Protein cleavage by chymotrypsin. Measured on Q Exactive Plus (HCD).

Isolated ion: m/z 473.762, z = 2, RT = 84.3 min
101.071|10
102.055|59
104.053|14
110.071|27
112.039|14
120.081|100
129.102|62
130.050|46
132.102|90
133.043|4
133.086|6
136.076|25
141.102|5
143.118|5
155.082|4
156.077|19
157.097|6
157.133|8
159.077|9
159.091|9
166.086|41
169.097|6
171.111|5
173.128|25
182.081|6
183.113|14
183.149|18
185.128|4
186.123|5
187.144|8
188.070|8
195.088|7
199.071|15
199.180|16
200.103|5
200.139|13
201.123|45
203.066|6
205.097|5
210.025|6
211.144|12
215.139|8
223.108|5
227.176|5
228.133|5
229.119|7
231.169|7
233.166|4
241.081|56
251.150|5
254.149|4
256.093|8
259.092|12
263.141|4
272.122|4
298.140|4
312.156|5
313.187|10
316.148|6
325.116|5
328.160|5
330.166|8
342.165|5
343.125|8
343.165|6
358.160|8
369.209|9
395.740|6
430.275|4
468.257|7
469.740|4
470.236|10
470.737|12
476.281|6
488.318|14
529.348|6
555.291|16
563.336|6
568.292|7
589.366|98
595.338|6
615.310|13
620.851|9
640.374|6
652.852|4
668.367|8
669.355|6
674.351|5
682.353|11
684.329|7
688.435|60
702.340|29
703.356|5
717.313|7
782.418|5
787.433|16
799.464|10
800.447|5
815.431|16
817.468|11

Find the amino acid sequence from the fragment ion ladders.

The precursor ion (m/z 473.762, charge 2+) has a neutral mass of 945.509 Da.

y series, reading in from the C-terminus, initial value water plus a proton (19.018):
y1 132.102: +113.084 = L/I
y(n) 488.318: +356.216 = a stretch that the mass alone does not identify
y(n) 589.366: +101.048 = T
y(n) 688.435: +99.069 = V
MH+ minus the last y ion: 258.08 = maybe E + E

Stepping through the b ions from the N-terminus, beginning from a proton (1.007):
b1 130.050: +129.043 = maybe E
b2 259.092: +129.042 = E
b3 358.160: +99.068 = V
b5 615.310: +257.150 = a gap that could be E + K, or R + T
b6 702.340: +87.030 = S
b7 815.431: +113.091 = L/I
Delta mass, final b ion to full peptide (MH+ minus water): 113.08 = L/I

From b 615.310, y 488.318 and the neutral mass: 156.10 = R

Result: [gap 129.043]EVTRSLL, incomplete where a mass is shown. L = Leu or Ile.

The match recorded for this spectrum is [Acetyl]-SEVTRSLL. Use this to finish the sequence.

The gap of 129.043 is [Acetyl]-S, calculated 129.043.
Total: 945.513 Da calculated, 945.509 Da from the precursor.

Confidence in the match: 0.99
Peak identities:
* 132.102 = y1
* 488.318 = y4
* 589.366 = y5
* 688.435 = y6
* 130.050 = b1
* 259.092 = b2
* 358.160 = b3
* 615.310 = b5
* 702.340 = b6
* 815.431 = b7
* 227.176 = y2-H2O
* 799.464 = y7-H2O
* 800.447 = y7-NH3
* 241.081 = b2-H2O
* 684.329 = b6-H2O
* 343.165 = b6-NH3++
* 102.055 = a1
* 330.166 = a3
* 674.351 = a6
* 787.433 = a7